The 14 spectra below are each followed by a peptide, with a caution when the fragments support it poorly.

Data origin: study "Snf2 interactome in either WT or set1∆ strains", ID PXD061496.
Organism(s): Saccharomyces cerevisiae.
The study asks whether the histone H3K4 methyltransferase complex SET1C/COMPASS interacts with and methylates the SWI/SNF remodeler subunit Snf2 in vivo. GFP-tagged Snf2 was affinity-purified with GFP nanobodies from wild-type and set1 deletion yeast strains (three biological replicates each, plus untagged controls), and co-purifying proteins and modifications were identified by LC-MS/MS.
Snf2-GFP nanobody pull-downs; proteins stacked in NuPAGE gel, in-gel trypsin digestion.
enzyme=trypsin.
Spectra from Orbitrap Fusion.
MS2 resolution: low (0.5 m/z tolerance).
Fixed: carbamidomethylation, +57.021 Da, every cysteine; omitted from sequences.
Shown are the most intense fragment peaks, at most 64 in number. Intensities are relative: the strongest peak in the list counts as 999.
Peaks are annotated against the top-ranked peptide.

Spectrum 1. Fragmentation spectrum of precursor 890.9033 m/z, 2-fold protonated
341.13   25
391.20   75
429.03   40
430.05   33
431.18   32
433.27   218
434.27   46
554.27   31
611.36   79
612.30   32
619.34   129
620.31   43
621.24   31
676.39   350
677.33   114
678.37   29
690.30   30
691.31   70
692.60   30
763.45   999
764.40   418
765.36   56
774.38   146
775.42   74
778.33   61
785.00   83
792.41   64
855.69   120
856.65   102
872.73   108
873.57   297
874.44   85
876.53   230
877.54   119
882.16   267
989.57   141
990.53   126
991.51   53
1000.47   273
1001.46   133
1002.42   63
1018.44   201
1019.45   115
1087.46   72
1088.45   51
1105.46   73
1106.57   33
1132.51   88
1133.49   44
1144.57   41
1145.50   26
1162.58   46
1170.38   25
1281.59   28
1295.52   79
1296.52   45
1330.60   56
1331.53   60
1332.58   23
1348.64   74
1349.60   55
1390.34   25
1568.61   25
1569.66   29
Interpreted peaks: 792.41 -> y(7), 1331.53 -> y(12), 774.38 -> b(7), 989.57 -> b(9) +SQ, 433.27 -> b(4)-NH3, 677.33 -> y(6) or b(6), 882.16 -> parent-H2O++, 434.27 -> b(4)-NH3 13C, 1332.58 -> y(12) 13C
First choice: DGNYVKPSQDNVDSKD
ID confidence: 90%
Also possible: none
Precursor error: +0.5 ppm
Share of listed intensity explained: 16%
Cleavages seen: 3 of 15
Protein: Transcriptional repressor OPI1 (OPI1, P21957)
Taxon: Saccharomyces cerevisiae
Order taken from the database: D1-Y4, V5-P7, S8-Q9, D10-D16

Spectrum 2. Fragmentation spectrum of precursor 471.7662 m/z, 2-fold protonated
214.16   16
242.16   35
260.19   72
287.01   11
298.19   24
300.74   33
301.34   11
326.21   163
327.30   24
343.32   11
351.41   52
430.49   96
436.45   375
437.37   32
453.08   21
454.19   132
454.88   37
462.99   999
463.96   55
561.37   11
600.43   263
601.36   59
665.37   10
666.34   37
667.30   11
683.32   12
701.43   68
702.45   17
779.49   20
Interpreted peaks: 260.19 -> y(2) +IK, 600.43 -> y(5) +PNE, 300.74 -> y(5)++, 701.43 -> y(6) +T, 351.41 -> y(6)++, 242.16 -> b(2) +QL, 326.21 -> b(3)-NH3, 665.37 -> b(6)-H2O, 666.34 -> b(6)-NH3, 214.16 -> a(2), 462.99 -> parent-H2O++, 601.36 -> y(5) 13C, 667.30 -> b(6)-NH3 13C, 702.45 -> y(6) 13C
First choice: QLTPNEIK
ID confidence: 90%
Also possible: none
Precursor error: -0.4 ppm
Share of listed intensity explained: 68%
Cleavages seen: 3 of 7
Protein: SWI/SNF global transcription activator complex subunit SWP82 (SWP82, P43554)
Taxon: Saccharomyces cerevisiae
Order taken from the database: Q1-L2, P4-E6, I7-K8

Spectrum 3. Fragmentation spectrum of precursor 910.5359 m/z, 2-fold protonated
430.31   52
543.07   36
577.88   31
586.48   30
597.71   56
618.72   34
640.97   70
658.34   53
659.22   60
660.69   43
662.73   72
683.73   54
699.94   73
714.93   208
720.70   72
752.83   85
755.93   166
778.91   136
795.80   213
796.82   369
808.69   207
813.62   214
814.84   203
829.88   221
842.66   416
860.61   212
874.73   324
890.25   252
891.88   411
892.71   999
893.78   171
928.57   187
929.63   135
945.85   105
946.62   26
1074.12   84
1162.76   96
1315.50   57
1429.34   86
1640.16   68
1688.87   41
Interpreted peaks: 928.57 -> y(9), 778.91 -> b(8), 892.71 -> b(9) +N, 586.48 -> y(5)-NH3, 752.83 -> y(15)-H2O++, 662.73 -> b(7)-NH3, 874.73 -> b(9)-H2O, 893.78 -> b(9) 13C, 929.63 -> y(9) 13C
First choice: LGKPVLAVNNGGPLETIK
ID confidence: 60%
Also possible: none

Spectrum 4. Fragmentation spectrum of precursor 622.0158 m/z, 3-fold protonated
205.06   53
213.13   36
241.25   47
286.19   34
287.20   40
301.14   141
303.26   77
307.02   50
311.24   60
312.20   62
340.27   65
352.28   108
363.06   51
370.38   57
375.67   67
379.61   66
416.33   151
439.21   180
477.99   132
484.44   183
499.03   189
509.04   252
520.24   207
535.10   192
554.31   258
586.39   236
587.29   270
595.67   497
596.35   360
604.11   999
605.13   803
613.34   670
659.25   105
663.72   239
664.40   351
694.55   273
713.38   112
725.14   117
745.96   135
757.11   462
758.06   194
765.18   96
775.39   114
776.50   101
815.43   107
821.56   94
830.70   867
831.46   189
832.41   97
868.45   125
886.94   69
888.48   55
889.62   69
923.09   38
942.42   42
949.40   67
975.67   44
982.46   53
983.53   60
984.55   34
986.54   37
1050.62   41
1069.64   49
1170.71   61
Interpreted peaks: 484.44 -> y(4), 694.55 -> y(6) +PL, 499.03 -> y(9)++ +SSK, 713.38 -> y(13)++, 757.11 -> y(14)++ +S, 830.70 -> y(15)++ +F, 554.31 -> y(15)+++, 205.06 -> b(2) +GF, 352.28 -> b(3) +F, 439.21 -> b(4) +S, 868.45 -> b(8), 1170.71 -> b(11) +SSK, 370.38 -> y(3)-NH3, 821.56 -> y(15)-H2O++, 520.24 -> b(5)-H2O
First choice: GFFSVQTTSSKPLPIVR
ID confidence: 90%
Also possible: none
Precursor error: +0.1 ppm
Share of listed intensity explained: 29%
Cleavages seen: 6 of 16
Order taken from the database: G1-F2, V5-T8, S9-K11, P12-L13, P14-R17

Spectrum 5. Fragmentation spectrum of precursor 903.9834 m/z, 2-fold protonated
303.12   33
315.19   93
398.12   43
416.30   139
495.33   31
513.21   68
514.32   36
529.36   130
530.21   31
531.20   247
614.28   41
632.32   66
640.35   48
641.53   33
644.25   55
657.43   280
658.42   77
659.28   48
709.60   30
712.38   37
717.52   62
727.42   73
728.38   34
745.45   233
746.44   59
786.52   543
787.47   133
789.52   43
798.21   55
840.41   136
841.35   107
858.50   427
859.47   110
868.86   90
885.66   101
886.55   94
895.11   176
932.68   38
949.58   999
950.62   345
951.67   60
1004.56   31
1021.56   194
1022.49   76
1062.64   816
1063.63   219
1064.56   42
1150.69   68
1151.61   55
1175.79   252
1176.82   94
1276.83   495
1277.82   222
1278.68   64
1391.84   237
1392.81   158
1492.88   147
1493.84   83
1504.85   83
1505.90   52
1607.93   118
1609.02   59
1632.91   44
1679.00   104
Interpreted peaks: 303.12 -> y(2) +QR, 529.36 -> y(4) +II, 657.43 -> y(5) +Q, 786.52 -> y(6) +E, 949.58 -> y(7) +Y, 1062.64 -> y(8) +L, 1175.79 -> y(9) +L, 1276.83 -> y(10) +T, 1391.84 -> y(11) +D, 1492.88 -> y(12) +T, 1607.93 -> y(13) +D, 1679.00 -> y(14) +A, 315.19 -> b(3) +KAD, 531.20 -> b(5) +TD, 632.32 -> b(6) +T, 745.45 -> b(7) +L, 858.50 -> b(8) +L, 1021.56 -> b(9) +Y, 1150.69 -> b(10) +E, 1278.68 -> b(11) +Q, 1504.85 -> b(13) +II, 1632.91 -> b(14) +Q, 932.68 -> y(7)-NH3, 513.21 -> b(5)-H2O, 614.28 -> b(6)-H2O, 727.42 -> b(7)-H2O, 1004.56 -> b(9)-NH3, 717.52 -> a(7), 416.30 -> b(4) or y(3), 840.41 -> y(14)++ or b(8)-H2O, 895.11 -> parent-H2O++, 530.21 -> y(4) 13C, 658.42 -> y(5) 13C, 746.44 -> b(7) 13C, 787.47 -> y(6) 13C, 859.47 -> b(8) 13C, 950.62 -> y(7) 13C, 1022.49 -> b(9) 13C, 1063.63 -> y(8) 13C, 1151.61 -> b(10) 13C, 1176.82 -> y(9) 13C, 1277.82 -> y(10) 13C, 1392.81 -> y(11) 13C, 1493.84 -> y(12) 13C, 1505.90 -> b(13) 13C, 1609.02 -> y(13) 13C
First choice: KADTDTLLYEQIIQR
ID confidence: 99%
Also possible: none
Precursor error: -0.0 ppm
Share of listed intensity explained: 89%
Cleavages seen: 13 of 14
Protein: SWI/SNF chromatin-remodeling complex subunit SNF5 (SNF5, P18480)
Taxon: Saccharomyces cerevisiae
Order taken from the database: none

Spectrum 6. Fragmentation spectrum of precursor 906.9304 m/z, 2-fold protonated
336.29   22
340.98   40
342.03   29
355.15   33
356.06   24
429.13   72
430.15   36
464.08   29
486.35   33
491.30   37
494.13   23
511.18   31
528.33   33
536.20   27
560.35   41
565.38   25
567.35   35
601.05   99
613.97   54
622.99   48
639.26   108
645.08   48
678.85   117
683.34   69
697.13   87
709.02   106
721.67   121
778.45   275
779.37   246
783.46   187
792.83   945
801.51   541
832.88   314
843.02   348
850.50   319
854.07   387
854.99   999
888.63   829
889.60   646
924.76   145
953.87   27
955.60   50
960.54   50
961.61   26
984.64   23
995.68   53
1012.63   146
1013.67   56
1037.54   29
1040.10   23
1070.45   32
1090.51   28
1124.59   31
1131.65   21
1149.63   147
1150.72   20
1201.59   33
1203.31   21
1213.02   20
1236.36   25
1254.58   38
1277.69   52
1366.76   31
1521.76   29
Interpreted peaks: 560.35 -> y(5), 955.60 -> y(8) +HEE, 1012.63 -> y(9) +G, 1149.63 -> y(10) +H, 1277.69 -> y(11) +K, 639.26 -> y(11)++, 536.20 -> b(4), 801.51 -> b(6) +KH, 1124.59 -> b(9) +GHE, 1366.76 -> b(11) +EL, 1131.65 -> y(10)-H2O, 783.46 -> b(6)-H2O, 1013.67 -> y(9) 13C, 1150.72 -> y(10) 13C
First choice: YNEEKHGHEELTQAK
ID confidence: 90%
Also possible: none
Precursor error: +1.3 ppm
Share of listed intensity explained: 17%
Cleavages seen: 7 of 14
Protein: Heat shock protein 104 (HSP104, P31539)
Taxon: Saccharomyces cerevisiae
Order taken from the database: Y1-E4, H8-E9, T12-K15

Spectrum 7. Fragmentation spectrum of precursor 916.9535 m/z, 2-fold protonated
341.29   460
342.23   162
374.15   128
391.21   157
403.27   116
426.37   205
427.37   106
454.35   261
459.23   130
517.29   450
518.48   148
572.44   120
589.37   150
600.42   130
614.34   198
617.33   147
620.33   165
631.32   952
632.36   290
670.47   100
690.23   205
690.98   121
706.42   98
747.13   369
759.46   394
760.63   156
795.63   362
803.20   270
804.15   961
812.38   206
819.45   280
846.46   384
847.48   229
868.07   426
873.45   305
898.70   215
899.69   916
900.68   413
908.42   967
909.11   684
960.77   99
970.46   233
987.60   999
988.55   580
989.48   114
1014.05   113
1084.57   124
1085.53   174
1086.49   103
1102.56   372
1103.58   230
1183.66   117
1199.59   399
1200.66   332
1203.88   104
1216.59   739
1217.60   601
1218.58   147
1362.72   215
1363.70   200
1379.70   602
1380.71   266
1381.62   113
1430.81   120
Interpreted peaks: 403.27 -> y(3) +NNR, 517.29 -> y(4) +N, 631.32 -> y(5) +N, 759.46 -> y(6) +K, 873.45 -> y(7) +N, 987.60 -> y(8) +N, 1102.56 -> y(9) +D, 1216.59 -> y(10) +N, 1379.70 -> y(11) +Y, 747.13 -> y(12)++ +L, 804.15 -> y(13)++ +N, 341.29 -> b(3) +LLN, 454.35 -> b(4) +L, 617.33 -> b(5) +Y, 846.46 -> b(7) +ND, 1430.81 -> b(12), 614.34 -> y(5)-NH3, 970.46 -> y(8)-NH3, 1084.57 -> y(9)-H2O, 1085.53 -> y(9)-NH3, 600.42 -> b(5)-NH3, 426.37 -> a(4), 589.37 -> a(5), 518.48 -> y(4) 13C, 632.36 -> y(5) 13C, 760.63 -> y(6) 13C, 847.48 -> b(7) 13C, 988.55 -> y(8) 13C, 1086.49 -> y(9)-NH3 13C, 1103.58 -> y(9) 13C, 1217.60 -> y(10) 13C, 1380.71 -> y(11) 13C
First choice: LLNLYNDNNKNNNNR
ID confidence: 99%
Also possible: none
Precursor error: -0.0 ppm
Share of listed intensity explained: 58%
Cleavages seen: 11 of 14
Protein: SWI/SNF chromatin-remodeling complex subunit SWI1 (SWI1, P09547)
Taxon: Saccharomyces cerevisiae
Order taken from the database: N13-R15

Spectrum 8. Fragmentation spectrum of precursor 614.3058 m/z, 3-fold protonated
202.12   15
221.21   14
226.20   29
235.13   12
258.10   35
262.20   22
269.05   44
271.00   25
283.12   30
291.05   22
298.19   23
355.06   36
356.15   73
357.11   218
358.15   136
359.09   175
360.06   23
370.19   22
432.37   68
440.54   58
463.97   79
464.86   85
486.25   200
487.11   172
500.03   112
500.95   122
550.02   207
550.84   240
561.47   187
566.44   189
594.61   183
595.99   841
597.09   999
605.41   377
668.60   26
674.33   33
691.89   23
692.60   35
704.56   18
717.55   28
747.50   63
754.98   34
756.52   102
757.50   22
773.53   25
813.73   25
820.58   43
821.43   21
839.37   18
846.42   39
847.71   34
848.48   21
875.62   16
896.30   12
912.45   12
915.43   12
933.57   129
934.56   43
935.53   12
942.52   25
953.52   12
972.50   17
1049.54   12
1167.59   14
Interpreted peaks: 262.20 -> y(2) +DK, 717.55 -> y(7), 359.09 -> y(7)++, 846.42 -> y(8) +E, 933.57 -> y(9) +S, 1167.59 -> y(11) +PH, 691.89 -> y(13)++ +TN, 756.52 -> y(14)++ +E, 820.58 -> y(15)++ +K, 202.12 -> b(2) +SN, 674.33 -> b(6), 754.98 -> b(14)++, 934.56 -> y(9) 13C
First choice: SNKETNPHSELVATADK
ID confidence: 90%
Also possible: none
Precursor error: -0.4 ppm
Share of listed intensity explained: 12%
Cleavages seen: 9 of 16
Protein: Protein SLA2 (SLA2, P33338)
Taxon: Saccharomyces cerevisiae
Order taken from the database: S1-N2, T5-N6, P7-H8, L11-T14, D16-K17

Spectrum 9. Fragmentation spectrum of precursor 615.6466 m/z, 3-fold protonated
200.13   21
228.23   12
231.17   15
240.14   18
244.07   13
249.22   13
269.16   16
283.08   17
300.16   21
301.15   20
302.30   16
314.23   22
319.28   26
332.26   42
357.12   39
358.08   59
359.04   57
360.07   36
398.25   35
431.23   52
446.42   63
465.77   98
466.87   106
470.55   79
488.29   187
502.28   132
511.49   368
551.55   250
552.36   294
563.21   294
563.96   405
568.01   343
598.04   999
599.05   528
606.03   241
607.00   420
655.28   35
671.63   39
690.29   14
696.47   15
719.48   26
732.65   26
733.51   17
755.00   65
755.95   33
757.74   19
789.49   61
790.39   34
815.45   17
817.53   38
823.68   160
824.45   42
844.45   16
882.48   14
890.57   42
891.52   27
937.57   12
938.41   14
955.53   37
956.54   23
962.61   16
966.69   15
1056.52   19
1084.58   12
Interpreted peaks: 332.26 -> y(3) +KGK, 732.65 -> y(7), 789.49 -> y(8) +G, 890.57 -> y(9) +T, 655.28 -> y(13)++, 719.48 -> y(14)++ +Q, 755.00 -> y(15)++ +A, 823.68 -> y(16)++ +H, 200.13 -> b(2) +AK, 955.53 -> b(9), 671.63 -> b(13)++, 314.23 -> y(3)-H2O, 790.39 -> y(8) 13C, 891.52 -> y(9) 13C, 956.54 -> b(9) 13C
First choice: AKHAQGNFTTGIDGDKGK
ID confidence: 90%
Also possible: none
Precursor error: +0.2 ppm
Share of listed intensity explained: 11%
Cleavages seen: 9 of 17
Protein: T-complex protein 1 subunit gamma (CCT3, P39077)
Taxon: Saccharomyces cerevisiae
Order taken from the database: A1-K2, G6-T9, I12-D13, G14-D15, K16-K18

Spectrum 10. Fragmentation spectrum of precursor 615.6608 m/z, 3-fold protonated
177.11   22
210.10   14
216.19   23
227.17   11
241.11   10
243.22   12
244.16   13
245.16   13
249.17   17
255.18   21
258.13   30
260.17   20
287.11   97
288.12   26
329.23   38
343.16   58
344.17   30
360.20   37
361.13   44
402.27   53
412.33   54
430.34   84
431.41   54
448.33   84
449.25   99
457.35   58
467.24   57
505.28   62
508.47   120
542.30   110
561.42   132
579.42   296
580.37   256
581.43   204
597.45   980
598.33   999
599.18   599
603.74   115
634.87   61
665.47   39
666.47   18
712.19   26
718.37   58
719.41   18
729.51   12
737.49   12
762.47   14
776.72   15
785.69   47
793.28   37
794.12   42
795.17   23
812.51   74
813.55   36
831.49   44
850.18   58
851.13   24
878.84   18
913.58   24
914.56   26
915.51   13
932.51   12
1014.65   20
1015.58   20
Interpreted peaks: 260.17 -> y(2) +IK, 665.47 -> y(5) +EYI, 812.51 -> y(6) +F, 913.58 -> y(7) +T, 457.35 -> y(7)++, 258.13 -> b(3) +AGE, 718.37 -> b(7), 831.49 -> b(8) +L, 932.51 -> b(9) +T, 914.56 -> b(9)-H2O, 666.47 -> y(5) 13C, 719.41 -> b(7) 13C, 813.55 -> y(6) 13C, 915.51 -> b(9)-H2O 13C
First choice: AGEFDVVLTTFEYIIK
ID confidence: 90%
Also possible: none
Precursor error: -0.1 ppm
Share of listed intensity explained: 8%
Cleavages seen: 7 of 15
Protein: Transcription regulatory protein SNF2 (SNF2, P22082)
Taxon: Saccharomyces cerevisiae
Order taken from the database: A1-E3, F4-V7, E12-I14, I15-K16

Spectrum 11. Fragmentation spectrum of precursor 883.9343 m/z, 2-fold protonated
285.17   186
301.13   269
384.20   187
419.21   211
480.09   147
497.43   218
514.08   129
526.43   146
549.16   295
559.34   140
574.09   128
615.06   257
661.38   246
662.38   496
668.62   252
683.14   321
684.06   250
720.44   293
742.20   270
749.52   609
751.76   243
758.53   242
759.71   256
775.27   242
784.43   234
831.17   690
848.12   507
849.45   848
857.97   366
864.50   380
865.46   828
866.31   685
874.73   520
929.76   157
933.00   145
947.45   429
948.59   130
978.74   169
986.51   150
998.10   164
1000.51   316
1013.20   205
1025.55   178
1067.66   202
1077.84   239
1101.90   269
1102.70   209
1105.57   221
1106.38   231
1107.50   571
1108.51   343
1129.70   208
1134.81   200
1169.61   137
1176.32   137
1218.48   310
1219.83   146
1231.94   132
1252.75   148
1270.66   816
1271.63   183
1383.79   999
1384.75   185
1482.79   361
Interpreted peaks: 549.16 -> y(5), 662.38 -> y(6) +I, 775.27 -> y(7) +I, 947.45 -> y(9) +GD, 1107.50 -> y(10) +C, 1270.66 -> y(11) +Y, 1383.79 -> y(12) +L, 1482.79 -> y(13) +V, 742.20 -> y(13)++, 285.17 -> b(3) +NGL, 384.20 -> b(4) +V, 497.43 -> b(5) +L, 1105.57 -> b(10), 1218.48 -> b(11) +I, 301.13 -> y(3)-H2O, 874.73 -> parent-H2O++, 948.59 -> y(9) 13C, 1108.51 -> y(10) 13C, 1271.63 -> y(11) 13C, 1384.75 -> y(12) 13C
First choice: NGLVLYCGDIITEDGK
ID confidence: 99%
Also possible: none
Precursor error: -0.9 ppm
Share of listed intensity explained: 37%
Cleavages seen: 8 of 15
Protein: Eukaryotic peptide chain release factor subunit 1 (SUP45, P12385)
Taxon: Saccharomyces cerevisiae
Order taken from the database: N1-L3, G8-D9, T12-K16

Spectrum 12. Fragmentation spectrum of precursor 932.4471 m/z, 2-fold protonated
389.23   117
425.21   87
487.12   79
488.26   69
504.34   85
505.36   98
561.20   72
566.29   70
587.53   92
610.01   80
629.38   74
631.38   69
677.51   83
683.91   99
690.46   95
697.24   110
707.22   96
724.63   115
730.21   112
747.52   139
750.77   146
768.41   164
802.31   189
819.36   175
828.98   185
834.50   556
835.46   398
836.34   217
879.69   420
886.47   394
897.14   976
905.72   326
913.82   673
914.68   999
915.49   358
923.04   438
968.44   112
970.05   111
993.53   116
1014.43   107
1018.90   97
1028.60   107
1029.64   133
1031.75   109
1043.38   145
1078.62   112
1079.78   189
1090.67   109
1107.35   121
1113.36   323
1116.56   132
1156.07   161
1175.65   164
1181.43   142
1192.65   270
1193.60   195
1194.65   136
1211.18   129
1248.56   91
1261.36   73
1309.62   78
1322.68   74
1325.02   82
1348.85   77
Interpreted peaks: 487.12 -> y(5), 747.52 -> y(7) +FI, 834.50 -> y(8) +S, 1078.62 -> y(10) +ED, 768.41 -> b(7)-H2O, 923.04 -> parent-H2O++
First choice: ETDDILVEDSFIGGEPK
ID confidence: 90%
Also possible: none
Precursor error: +0.6 ppm
Share of listed intensity explained: 12%
Cleavages seen: 4 of 16
Protein: 20S rRNA accumulation protein 4 (TSR4, P25040)
Taxon: Saccharomyces cerevisiae
Order taken from the database: E1-V7, E8-D9, F11-I12, G13-K17

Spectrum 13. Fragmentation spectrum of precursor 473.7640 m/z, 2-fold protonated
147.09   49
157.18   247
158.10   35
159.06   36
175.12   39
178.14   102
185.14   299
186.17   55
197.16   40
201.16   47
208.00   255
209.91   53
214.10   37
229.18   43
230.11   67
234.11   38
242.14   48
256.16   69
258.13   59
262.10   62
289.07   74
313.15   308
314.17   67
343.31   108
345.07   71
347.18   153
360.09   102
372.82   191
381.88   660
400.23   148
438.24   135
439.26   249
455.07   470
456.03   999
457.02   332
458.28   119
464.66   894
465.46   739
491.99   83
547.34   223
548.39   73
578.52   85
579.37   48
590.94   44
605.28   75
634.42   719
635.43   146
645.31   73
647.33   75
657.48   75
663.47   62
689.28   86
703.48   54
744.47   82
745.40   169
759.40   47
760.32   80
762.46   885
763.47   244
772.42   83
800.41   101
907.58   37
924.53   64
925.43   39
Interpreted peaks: -
First choice: unassigned

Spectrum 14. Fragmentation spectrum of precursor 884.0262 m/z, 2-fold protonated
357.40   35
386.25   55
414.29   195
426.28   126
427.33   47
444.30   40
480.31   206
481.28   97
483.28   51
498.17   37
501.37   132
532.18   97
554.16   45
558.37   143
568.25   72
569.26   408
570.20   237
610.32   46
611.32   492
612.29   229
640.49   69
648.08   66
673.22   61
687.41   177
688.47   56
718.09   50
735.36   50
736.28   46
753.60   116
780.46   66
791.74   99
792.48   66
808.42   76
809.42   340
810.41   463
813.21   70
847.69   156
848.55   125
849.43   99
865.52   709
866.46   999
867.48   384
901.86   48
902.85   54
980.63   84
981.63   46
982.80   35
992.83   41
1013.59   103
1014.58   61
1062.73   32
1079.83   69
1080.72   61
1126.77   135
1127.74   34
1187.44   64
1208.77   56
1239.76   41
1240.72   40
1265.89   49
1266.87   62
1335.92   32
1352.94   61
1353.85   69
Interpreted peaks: -
First choice: not identified